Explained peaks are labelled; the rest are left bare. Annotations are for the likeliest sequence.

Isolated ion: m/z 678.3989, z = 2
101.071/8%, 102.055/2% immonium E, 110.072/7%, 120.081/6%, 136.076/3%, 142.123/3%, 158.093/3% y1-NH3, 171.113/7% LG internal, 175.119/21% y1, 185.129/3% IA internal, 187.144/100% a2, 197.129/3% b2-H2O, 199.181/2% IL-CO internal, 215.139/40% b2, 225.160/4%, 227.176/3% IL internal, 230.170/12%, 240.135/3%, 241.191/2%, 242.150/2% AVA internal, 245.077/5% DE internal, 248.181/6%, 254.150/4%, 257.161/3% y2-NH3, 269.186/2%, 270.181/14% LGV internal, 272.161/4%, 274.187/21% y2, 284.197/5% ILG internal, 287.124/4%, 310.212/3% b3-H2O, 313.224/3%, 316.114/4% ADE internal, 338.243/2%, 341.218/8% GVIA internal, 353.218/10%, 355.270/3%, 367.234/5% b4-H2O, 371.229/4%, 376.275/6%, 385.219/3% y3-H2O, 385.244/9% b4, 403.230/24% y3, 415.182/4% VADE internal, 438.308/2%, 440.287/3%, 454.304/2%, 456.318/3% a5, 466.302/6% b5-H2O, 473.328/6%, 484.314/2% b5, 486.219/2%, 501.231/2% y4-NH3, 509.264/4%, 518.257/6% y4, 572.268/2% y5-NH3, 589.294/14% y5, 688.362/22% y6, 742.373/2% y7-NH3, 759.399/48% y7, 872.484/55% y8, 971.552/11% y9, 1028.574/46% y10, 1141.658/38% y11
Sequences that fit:
#1 TILGVIAVADEVR - almost certain
Modified residues: none | Chemical formula: C60H106N16O19 | Explained intensity: 83% | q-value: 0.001 | Observed mass: 1354.783 Da

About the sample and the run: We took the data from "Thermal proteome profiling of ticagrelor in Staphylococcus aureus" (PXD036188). Sample: Staphylococcus aureus. Proteolytic enzyme: trypsin. Measurements were performed with Q Exactive as the instrument.